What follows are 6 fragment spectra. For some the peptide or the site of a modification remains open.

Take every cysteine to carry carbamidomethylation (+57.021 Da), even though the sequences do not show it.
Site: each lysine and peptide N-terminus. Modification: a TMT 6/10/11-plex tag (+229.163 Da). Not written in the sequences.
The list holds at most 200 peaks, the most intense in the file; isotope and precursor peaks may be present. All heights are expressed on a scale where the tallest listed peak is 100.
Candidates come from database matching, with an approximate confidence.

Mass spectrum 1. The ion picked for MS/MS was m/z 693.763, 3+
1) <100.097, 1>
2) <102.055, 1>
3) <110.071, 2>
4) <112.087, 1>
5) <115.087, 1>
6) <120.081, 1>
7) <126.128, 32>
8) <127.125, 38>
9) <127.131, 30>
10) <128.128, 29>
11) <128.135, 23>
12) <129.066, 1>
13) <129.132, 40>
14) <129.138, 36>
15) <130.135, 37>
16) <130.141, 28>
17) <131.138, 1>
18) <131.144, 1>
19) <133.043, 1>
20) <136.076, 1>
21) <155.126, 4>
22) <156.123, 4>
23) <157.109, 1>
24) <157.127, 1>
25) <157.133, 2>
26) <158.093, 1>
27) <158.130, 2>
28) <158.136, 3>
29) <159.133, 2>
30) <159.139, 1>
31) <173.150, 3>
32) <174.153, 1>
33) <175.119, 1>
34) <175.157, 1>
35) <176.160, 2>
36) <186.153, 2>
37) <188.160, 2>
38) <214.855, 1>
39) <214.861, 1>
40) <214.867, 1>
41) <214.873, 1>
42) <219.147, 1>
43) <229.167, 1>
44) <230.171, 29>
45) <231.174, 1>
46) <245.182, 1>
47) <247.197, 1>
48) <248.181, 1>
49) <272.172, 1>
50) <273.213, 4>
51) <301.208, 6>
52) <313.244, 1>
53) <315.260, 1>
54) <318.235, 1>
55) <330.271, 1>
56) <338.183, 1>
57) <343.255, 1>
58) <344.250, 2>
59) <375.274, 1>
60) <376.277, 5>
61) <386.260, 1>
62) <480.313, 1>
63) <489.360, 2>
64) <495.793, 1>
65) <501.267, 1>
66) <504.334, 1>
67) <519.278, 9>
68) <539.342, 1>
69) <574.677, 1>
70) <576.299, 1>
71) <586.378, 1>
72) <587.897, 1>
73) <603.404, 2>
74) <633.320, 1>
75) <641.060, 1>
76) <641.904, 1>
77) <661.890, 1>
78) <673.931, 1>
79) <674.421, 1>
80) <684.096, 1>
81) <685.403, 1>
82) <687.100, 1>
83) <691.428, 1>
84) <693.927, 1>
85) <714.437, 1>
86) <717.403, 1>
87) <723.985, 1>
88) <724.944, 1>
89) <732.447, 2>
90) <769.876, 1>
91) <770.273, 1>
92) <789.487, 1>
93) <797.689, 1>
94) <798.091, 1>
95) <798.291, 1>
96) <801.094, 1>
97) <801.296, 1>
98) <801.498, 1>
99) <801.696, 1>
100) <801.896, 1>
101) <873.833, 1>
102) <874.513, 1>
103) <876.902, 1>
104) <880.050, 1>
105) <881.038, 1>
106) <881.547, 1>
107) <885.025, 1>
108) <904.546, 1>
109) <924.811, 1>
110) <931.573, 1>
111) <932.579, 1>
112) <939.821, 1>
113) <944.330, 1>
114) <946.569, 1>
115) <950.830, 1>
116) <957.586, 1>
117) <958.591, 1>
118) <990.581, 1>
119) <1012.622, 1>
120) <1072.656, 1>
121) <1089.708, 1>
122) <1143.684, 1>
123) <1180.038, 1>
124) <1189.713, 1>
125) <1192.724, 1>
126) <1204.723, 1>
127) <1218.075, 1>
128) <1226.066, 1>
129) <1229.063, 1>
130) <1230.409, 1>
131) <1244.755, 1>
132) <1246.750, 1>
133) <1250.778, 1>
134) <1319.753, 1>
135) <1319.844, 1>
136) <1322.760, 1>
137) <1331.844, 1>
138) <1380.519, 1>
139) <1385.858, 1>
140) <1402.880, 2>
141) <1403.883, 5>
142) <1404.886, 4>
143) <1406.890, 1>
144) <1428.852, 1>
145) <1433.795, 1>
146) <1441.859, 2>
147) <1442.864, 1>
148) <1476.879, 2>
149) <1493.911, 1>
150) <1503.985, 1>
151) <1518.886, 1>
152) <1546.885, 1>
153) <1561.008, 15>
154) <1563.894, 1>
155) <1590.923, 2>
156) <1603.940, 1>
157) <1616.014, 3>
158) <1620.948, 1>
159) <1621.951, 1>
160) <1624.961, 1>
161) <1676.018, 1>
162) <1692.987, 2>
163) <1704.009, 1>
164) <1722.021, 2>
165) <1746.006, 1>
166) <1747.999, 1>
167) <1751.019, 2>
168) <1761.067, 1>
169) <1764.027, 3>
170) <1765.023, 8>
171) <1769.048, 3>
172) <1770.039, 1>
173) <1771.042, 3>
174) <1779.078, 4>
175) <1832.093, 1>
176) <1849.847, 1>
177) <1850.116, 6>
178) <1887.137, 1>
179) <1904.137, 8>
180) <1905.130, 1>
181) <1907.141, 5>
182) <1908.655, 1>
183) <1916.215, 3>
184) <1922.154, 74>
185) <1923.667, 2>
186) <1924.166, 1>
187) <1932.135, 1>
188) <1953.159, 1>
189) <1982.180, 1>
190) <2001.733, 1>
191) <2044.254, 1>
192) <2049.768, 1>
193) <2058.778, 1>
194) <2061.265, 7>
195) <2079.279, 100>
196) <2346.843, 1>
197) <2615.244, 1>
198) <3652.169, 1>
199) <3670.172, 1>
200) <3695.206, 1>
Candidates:
- LFKQVTTAENLK (0.60)
Peak annotations: y1 376.28 | y2 489.36 | y2++ 245.18 | y3 603.40 | y4 732.45 | b1 343.26 | b8++ 674.42 | b9 1476.88 | b10 1590.92 | b11 1704.01 | y3-NH3 586.38 | y4-H2O 714.44 | a1 315.26 | a11 1676.02 | prec 2079.28 | E immonium 102.06 | F immonium 120.08 | intact tag 230.17 | reporter 126.13 | reporter 127.13 | reporter 127.13 | reporter 128.13 | reporter 128.14 | reporter 129.13 | reporter 129.14 | reporter 130.14 | reporter 130.14 | reporter 131.14 | reporter 131.14 | intact tag M+1 231.17

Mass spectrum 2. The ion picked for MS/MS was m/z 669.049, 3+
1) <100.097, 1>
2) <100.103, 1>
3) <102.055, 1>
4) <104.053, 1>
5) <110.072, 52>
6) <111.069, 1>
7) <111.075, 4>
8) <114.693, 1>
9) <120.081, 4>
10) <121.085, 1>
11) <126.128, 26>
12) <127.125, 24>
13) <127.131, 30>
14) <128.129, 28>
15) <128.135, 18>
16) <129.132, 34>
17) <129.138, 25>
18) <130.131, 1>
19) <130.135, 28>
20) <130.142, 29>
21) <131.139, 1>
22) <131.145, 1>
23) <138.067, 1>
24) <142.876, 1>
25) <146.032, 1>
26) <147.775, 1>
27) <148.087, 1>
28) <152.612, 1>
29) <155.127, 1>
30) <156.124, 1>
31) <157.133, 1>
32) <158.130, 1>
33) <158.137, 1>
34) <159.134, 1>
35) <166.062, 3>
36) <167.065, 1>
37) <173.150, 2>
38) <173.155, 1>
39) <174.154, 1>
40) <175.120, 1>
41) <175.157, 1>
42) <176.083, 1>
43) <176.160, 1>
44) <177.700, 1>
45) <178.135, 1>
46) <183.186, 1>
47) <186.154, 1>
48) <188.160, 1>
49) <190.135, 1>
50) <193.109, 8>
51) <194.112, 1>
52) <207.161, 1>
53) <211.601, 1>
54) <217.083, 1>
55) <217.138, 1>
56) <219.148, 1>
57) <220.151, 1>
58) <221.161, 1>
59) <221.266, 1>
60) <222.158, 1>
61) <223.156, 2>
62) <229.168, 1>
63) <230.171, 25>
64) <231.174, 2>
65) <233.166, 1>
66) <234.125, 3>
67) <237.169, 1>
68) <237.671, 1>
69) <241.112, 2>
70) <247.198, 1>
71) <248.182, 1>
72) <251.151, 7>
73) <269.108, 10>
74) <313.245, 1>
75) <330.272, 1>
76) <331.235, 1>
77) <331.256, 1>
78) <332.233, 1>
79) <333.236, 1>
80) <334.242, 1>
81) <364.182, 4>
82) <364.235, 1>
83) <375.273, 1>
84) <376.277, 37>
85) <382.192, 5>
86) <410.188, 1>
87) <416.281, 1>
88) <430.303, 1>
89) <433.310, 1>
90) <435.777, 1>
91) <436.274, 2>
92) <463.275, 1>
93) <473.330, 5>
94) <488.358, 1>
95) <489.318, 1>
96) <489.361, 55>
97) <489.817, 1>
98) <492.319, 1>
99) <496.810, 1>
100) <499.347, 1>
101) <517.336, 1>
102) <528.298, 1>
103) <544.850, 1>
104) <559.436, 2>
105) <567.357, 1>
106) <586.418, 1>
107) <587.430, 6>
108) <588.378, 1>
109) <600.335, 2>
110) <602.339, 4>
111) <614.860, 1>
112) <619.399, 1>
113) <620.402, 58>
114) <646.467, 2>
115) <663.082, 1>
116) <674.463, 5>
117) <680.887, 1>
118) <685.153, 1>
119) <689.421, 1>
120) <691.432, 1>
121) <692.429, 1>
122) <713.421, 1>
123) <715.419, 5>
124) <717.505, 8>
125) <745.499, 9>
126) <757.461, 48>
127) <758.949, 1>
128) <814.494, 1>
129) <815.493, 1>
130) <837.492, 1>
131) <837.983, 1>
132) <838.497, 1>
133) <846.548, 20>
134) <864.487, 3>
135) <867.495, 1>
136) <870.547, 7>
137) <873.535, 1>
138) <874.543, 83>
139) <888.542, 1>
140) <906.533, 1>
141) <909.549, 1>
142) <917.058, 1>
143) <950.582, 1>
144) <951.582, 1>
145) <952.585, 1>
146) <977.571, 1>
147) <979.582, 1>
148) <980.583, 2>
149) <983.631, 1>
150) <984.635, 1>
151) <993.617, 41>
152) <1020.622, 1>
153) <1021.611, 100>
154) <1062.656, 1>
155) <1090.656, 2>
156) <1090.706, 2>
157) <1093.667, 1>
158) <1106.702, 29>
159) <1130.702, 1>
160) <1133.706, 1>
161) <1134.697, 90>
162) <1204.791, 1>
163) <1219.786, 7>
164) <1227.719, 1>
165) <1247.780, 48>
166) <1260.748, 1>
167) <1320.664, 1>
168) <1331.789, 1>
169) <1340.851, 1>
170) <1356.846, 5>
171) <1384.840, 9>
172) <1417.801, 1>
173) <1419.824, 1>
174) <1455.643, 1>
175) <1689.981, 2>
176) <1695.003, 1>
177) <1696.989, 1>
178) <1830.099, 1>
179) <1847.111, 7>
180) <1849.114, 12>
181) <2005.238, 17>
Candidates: unknown

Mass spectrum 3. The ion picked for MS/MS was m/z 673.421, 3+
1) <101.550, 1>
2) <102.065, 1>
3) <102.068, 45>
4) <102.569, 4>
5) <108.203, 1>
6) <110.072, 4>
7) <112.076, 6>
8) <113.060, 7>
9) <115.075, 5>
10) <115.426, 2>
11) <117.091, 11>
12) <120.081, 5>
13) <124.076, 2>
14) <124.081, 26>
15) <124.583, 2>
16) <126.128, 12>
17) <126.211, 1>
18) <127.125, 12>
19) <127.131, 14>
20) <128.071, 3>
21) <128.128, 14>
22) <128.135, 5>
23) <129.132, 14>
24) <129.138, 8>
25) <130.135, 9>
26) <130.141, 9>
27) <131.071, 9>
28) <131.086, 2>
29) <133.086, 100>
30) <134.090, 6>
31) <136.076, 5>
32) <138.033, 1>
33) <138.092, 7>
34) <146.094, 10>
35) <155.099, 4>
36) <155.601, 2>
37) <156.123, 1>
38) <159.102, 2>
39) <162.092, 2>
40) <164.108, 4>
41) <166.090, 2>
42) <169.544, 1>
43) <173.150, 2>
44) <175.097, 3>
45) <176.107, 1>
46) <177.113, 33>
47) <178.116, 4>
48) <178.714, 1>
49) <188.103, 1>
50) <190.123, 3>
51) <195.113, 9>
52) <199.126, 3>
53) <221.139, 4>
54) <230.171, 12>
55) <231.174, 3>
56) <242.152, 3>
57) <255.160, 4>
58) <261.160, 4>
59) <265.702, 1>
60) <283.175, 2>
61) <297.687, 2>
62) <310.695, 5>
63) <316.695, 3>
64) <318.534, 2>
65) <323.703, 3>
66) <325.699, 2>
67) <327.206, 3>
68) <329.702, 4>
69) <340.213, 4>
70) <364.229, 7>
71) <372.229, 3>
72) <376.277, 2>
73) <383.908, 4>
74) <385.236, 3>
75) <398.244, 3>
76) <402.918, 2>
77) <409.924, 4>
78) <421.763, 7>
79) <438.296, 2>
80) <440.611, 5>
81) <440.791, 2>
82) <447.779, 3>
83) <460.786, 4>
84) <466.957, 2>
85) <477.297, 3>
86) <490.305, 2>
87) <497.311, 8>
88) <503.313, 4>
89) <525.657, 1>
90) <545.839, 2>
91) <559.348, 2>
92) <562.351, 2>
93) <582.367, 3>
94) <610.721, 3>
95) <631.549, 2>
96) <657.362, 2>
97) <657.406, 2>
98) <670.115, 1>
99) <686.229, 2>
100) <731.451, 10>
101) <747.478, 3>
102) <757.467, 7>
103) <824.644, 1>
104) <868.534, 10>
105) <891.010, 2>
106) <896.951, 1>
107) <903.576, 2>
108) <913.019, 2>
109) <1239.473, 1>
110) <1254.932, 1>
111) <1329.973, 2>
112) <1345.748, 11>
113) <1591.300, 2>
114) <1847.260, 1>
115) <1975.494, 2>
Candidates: unassigned

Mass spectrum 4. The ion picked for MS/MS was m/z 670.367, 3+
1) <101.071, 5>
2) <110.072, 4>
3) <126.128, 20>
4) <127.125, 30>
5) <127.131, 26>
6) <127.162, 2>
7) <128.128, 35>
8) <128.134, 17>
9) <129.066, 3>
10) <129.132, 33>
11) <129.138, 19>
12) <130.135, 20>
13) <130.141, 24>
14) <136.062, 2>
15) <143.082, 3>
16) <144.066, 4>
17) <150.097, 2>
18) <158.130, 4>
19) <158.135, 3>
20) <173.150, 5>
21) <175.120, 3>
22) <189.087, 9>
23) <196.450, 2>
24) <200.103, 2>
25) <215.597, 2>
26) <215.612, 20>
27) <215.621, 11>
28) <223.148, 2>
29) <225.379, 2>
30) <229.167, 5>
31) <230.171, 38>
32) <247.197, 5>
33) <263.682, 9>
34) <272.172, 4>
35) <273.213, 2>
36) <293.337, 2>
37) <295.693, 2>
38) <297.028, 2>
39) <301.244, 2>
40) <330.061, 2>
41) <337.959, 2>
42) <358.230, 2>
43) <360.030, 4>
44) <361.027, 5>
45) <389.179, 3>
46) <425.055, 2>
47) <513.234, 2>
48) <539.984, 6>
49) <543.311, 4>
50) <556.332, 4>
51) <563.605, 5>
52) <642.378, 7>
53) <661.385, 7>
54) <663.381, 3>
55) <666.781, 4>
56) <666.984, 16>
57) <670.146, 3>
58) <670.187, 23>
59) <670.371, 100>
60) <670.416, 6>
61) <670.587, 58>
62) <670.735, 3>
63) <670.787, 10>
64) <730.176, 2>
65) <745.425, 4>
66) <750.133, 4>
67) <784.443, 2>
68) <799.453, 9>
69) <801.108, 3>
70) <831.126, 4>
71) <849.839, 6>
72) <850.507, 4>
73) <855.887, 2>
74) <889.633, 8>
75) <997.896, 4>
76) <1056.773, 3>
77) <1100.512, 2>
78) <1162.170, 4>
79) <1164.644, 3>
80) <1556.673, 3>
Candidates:
- AGNATYPSAPRHTIAPR (0.65)
Peak annotations: y1 175.12 | y2 272.17 | y7 850.51 | b2 358.23 | b4 543.31 | a1 273.21 | prec+++ 670.37 | H immonium 110.07 | intact tag 230.17 | reporter 126.13 | reporter 127.13 | reporter 127.13 | reporter 128.13 | reporter 128.13 | reporter 129.13 | reporter 129.14 | reporter 130.14 | reporter 130.14

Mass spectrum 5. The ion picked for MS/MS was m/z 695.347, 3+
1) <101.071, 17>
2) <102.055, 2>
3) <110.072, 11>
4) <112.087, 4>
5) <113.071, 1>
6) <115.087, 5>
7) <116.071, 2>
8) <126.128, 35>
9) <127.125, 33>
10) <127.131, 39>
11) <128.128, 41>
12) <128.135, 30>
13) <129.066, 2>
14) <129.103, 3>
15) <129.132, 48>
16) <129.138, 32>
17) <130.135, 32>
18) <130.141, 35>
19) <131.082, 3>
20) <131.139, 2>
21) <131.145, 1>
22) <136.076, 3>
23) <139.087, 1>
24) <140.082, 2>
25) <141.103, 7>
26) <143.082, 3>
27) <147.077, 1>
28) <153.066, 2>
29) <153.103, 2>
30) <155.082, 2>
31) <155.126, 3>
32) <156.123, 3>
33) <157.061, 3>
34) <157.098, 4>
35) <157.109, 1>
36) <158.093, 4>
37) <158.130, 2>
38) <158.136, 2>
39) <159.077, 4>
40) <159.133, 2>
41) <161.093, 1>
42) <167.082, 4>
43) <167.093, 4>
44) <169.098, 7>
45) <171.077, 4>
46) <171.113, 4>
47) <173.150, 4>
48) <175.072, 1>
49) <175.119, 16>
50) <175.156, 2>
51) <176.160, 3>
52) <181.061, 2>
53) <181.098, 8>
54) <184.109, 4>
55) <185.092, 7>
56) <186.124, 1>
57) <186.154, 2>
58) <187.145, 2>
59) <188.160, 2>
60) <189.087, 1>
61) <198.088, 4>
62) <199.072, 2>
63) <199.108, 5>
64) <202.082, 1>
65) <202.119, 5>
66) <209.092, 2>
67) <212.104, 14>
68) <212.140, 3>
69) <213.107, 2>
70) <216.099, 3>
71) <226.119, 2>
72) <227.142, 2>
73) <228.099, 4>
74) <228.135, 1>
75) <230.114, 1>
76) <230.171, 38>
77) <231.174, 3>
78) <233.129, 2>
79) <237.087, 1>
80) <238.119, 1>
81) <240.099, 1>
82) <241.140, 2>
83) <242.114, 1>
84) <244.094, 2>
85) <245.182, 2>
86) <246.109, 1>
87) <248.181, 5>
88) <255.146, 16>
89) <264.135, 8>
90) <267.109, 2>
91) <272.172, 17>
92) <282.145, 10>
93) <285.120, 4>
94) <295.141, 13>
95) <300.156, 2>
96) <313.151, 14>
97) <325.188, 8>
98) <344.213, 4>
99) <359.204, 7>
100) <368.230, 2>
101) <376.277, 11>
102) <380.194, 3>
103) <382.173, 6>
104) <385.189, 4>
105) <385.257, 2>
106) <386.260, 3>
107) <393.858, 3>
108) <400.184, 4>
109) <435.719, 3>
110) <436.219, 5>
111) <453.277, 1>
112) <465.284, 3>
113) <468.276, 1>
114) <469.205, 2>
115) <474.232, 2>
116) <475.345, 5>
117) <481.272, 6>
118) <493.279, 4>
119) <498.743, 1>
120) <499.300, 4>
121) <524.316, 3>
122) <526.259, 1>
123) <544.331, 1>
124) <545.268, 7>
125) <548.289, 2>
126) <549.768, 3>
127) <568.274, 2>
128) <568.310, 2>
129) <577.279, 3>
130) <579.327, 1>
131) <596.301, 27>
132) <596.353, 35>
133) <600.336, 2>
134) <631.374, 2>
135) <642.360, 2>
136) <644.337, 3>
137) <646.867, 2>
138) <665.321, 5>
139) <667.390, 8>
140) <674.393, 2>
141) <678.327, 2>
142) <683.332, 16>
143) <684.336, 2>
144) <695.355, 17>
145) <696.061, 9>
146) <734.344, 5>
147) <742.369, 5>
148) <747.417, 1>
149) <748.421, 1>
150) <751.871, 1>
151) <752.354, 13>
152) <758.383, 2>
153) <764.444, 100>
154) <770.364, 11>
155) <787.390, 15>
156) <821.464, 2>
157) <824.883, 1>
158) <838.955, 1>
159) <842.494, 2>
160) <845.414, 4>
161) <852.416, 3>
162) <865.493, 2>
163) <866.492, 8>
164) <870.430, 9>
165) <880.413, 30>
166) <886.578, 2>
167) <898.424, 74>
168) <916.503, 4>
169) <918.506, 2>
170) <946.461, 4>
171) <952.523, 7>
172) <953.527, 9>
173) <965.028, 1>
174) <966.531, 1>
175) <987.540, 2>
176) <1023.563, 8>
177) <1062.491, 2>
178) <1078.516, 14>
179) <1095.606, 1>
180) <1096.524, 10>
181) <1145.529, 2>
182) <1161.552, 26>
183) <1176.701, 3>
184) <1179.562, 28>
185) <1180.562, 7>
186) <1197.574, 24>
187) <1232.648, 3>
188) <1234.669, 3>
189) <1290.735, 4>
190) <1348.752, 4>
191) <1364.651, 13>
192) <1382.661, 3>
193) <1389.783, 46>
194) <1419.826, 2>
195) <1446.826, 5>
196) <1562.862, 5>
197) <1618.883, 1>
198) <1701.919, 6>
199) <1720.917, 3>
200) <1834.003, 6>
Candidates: unknown

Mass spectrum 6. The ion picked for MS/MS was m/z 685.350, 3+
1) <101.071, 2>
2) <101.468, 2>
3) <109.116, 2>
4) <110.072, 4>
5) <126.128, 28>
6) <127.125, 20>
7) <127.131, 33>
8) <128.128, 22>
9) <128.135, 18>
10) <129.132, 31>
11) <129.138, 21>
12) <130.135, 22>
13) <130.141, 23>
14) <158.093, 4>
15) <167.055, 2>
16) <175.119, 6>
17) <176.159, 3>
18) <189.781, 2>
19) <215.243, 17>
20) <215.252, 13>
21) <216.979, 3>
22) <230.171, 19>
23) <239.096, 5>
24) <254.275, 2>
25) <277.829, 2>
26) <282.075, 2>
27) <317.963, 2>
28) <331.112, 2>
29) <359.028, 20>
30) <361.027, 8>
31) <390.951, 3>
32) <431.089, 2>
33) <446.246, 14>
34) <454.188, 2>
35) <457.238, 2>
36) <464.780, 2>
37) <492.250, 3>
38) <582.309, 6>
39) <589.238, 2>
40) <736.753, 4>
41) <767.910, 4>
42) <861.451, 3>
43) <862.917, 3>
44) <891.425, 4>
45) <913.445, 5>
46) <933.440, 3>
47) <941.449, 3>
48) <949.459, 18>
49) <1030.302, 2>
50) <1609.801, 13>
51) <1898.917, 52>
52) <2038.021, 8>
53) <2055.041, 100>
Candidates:
- TDTSQESKAQANCR (0.75)
Peak annotations: y1 175.12 | y8++ 582.31 | b2 446.25 | b6 891.43 | b10++ 767.91 | y1-NH3 158.09 | Q immonium 101.07 | intact tag 230.17 | reporter 126.13 | reporter 127.13 | reporter 127.13 | reporter 128.13 | reporter 128.14 | reporter 129.13 | reporter 129.14 | reporter 130.14 | reporter 130.14

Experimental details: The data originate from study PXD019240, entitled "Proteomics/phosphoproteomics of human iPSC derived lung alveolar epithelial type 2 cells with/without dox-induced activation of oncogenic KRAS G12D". Organism of origin: Homo sapiens. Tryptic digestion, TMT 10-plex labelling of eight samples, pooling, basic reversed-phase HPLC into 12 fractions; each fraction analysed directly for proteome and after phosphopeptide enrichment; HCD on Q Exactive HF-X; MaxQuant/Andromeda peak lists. The peptides result from digestion with trypsin. Run on Q Exactive HF-X. Note that fragments of known charge are reported as if singly charged.